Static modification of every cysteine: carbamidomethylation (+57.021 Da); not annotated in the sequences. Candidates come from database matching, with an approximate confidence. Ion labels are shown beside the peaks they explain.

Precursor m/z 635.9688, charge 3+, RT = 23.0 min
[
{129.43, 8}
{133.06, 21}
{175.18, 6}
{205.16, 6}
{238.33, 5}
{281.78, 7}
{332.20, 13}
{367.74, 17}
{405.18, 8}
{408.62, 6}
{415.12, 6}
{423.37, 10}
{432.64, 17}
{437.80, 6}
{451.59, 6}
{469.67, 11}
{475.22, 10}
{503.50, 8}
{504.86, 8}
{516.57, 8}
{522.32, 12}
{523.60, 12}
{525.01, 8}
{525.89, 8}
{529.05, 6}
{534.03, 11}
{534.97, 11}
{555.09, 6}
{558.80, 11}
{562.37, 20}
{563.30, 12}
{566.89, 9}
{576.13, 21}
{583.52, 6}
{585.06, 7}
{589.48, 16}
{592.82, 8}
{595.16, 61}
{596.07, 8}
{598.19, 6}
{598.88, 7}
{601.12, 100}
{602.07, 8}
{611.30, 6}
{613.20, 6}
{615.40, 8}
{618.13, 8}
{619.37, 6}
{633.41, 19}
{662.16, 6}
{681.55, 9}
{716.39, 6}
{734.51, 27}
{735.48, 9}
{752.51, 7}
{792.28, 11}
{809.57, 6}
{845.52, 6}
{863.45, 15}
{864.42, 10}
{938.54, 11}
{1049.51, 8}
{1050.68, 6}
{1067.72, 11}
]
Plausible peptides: unknown

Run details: Origin (species): Mus musculus. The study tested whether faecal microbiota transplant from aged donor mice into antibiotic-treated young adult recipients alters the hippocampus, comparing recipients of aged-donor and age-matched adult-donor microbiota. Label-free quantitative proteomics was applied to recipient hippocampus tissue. Digestion of the proteins employed trypsin. Run on Orbitrap Fusion ETD, fragmented with HCD. Low-resolution MS/MS; allow 0.5 m/z on fragment masses.